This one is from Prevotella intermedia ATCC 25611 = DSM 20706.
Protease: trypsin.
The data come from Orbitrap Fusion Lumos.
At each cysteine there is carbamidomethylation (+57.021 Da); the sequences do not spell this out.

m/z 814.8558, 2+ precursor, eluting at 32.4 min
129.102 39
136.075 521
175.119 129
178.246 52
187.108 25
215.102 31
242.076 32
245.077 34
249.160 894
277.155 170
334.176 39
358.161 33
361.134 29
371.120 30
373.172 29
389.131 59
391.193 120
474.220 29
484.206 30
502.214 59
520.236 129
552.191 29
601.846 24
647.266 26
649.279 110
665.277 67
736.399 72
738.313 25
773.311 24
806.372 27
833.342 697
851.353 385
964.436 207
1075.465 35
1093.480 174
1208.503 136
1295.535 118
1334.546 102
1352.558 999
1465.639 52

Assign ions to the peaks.
175.12 = y1, 391.19 = y3, 520.24 = y4, 649.28 = y5, 851.35 = y6, 964.44 = y7, 1093.48 = y8, 1208.50 = y9, 1295.54 = y10, 1352.56 = y11, 1465.64 = y12, 277.16 = b2, 334.18 = b3, 665.28 = b6, 833.34 = y6-H2O, 1075.47 = y8-H2O, 1334.55 = y11-H2O, 647.27 = b6-H2O, 249.16 = a2, 245.08 = int DE, 358.16 = int DEI, 373.17 = int IGSD, 389.13 = int GSDE, 136.08 = imm(Y)

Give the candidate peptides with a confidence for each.
YIGSDEIW[Oxidation]EESER
Probability: 90%

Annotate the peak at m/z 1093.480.
Peak m/z 1093.480 -> y8: the last 8 residues (EIWEESER), charge 1+.